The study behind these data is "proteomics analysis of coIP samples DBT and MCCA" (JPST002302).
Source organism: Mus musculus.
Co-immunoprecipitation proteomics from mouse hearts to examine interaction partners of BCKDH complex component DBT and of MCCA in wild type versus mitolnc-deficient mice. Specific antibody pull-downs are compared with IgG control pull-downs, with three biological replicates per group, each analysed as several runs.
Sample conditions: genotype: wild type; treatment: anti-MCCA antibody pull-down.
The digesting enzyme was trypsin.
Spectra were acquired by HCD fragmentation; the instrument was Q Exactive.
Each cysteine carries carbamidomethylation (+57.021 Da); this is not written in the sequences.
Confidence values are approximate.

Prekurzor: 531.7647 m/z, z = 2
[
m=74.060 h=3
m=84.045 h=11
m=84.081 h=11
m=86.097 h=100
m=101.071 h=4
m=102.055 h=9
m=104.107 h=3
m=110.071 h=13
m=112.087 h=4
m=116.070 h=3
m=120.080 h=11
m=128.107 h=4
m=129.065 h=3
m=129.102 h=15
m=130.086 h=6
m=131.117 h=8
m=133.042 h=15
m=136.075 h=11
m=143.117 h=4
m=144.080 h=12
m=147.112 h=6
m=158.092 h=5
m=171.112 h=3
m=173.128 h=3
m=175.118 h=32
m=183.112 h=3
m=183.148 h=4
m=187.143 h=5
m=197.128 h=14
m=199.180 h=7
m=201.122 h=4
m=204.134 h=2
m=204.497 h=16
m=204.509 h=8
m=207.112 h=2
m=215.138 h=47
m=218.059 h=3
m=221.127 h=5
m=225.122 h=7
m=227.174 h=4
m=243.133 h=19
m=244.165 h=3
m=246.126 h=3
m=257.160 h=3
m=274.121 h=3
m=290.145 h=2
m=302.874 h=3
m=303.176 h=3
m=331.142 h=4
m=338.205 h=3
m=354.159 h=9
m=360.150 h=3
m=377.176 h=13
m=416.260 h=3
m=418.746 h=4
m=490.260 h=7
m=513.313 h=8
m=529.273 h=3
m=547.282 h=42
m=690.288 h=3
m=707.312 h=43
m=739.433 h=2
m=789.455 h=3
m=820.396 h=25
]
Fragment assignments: y1 at 175.118, y2 at 290.145, y3 at 377.176, y4 at 490.260, y5 at 547.282, y6 at 707.312, y6^2+ at 354.159, y7 at 820.396, b2 at 243.133, y1-17 at 158.092, y3-17 at 360.150, y5-18 at 529.273, y6-17 at 690.288, b2-18 at 225.122, b3-18 at 338.205, a1 at 102.055, a2 at 215.138, internal-GL-28 at 143.117, internal-GL at 171.112, internal-LS-28 at 173.128, internal-LS-18 at 183.112, internal-LL-28 at 199.180, internal-LS at 201.122, internal-CG at 218.059, internal-LL at 227.174, internal-LC-28 at 246.126, internal-LC at 274.121, internal-LCG at 331.142, imm(E-18) at 84.045, imm(L/I) at 86.097, imm(R-17) at 112.087, imm(C(cam)) at 133.042
Suggested sequence: ELLCGLSDR (confidence 0.99)
Elemental formula: C43H75N13O16S
Precursor error: -2.5 ppm
Measured neutral mass: 1061.515 Da
Order not shown by the fragments: E1-L2